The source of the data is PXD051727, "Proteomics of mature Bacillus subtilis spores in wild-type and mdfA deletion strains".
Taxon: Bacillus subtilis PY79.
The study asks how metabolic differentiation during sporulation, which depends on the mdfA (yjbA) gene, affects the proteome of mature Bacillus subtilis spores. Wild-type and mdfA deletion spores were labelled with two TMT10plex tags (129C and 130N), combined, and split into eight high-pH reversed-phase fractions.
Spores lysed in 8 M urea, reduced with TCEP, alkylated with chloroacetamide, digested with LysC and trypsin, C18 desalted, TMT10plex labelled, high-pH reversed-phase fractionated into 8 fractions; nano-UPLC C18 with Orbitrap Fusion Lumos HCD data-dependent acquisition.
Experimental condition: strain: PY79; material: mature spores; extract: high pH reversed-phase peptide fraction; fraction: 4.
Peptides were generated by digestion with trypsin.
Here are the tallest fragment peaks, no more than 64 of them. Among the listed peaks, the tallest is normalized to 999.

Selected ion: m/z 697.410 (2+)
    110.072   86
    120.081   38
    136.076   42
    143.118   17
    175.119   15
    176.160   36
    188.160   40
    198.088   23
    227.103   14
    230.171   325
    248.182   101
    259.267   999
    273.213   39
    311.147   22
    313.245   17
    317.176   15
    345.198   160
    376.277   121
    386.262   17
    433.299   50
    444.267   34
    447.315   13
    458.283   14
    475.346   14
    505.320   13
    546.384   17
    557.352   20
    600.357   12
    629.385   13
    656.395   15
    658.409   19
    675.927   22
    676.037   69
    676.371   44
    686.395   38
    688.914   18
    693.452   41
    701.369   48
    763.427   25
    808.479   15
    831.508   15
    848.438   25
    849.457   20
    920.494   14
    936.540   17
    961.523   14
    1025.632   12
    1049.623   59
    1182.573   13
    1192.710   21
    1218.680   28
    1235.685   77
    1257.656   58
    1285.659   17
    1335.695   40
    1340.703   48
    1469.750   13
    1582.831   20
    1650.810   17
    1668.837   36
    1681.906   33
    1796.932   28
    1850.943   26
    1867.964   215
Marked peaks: y1+ +K(tmt) = 376.28 | y2+ +G = 433.30 | y3+ +I = 546.38 | y4+ +F = 693.45 | y5+ +D = 808.48 | y6+ +Q = 936.54 | y7+ +L = 1049.62 | b1+ +(tmt)-N(deam) = 345.20 | b2+ +L = 458.28 | b4+ +QD = 701.37 | b5+ +F = 848.44 | b6+ +I = 961.52 | imm F = 120.08 | whole tag = 230.17
Peptide: (tmt)-N(deam)LQDFIGK(tmt)
Conf.: almost certain, 99%
Other candidates: none
Matched intensity: 27%
Bond coverage: 7 of 7
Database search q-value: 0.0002
Source protein: Lon protease 1 (lon1, P37945)
Position in protein: 572-579
Neutral mass: 1392.805 Da
Order not shown by the fragments: none